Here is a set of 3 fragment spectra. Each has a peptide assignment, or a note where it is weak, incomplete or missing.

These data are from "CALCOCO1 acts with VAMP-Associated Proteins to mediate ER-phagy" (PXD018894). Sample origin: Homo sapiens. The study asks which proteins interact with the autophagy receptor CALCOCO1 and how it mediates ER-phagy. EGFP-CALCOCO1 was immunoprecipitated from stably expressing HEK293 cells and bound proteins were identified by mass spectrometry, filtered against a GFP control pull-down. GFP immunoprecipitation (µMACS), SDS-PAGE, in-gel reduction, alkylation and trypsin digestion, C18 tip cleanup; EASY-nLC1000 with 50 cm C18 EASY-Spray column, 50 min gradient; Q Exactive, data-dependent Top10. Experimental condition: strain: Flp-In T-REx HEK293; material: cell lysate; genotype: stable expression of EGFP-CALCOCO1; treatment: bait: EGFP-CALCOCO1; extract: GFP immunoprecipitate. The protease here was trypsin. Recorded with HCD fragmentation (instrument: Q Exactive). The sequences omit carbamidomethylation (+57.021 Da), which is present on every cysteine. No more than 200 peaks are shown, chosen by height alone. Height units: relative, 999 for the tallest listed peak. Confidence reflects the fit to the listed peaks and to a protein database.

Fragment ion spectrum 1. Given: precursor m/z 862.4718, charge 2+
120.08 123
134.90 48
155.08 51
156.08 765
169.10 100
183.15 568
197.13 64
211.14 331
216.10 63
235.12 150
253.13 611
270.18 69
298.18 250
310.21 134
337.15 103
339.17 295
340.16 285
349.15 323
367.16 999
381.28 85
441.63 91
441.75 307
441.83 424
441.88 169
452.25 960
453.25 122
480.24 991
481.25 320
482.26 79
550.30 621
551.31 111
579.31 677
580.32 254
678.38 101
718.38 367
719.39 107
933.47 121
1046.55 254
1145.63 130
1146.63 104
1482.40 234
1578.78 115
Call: no reliable match
Neutral mass: 1722.929 Da

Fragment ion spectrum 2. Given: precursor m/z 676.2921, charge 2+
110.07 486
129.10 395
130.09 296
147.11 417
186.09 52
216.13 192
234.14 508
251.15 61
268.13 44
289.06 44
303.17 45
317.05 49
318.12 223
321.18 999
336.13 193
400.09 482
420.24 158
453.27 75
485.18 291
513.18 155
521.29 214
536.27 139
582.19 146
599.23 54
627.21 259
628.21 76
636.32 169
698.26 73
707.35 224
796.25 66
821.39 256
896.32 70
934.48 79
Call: no reliable match
Neutral mass: 1350.570 Da

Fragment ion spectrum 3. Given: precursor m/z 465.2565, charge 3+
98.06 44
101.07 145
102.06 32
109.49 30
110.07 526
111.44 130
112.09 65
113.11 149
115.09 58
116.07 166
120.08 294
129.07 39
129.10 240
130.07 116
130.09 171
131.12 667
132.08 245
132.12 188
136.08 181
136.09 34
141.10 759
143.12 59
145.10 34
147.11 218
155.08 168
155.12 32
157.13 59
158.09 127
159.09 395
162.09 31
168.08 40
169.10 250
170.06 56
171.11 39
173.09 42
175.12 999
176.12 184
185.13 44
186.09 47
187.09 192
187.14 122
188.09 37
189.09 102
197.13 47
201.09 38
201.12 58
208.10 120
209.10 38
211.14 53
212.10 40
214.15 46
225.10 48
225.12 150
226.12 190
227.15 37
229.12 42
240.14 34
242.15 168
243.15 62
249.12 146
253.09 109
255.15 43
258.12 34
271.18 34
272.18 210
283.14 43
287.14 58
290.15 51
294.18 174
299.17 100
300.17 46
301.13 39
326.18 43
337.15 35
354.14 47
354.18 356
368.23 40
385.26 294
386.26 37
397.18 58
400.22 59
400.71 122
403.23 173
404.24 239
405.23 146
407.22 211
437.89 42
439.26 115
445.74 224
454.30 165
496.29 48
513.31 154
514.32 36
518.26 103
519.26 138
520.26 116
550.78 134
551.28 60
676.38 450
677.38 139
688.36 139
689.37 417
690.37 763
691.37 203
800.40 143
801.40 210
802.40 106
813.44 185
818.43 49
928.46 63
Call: unknown
Neutral mass: 1392.748 Da